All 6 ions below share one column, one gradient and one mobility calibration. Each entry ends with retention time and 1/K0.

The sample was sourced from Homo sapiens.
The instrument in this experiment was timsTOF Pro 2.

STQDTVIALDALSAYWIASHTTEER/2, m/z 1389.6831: 14.9 min, 1/K0 1.723
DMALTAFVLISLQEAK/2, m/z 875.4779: 16.0 min, 1/K0 1.293
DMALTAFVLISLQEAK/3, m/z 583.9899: 15.9 min, 1/K0 0.987
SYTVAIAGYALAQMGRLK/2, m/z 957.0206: 13.5 min, 1/K0 1.377
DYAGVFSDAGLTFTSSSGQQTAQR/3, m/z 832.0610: 11.6 min, 1/K0 1.078
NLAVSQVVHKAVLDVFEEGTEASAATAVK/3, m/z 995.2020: 14.1 min, 1/K0 1.166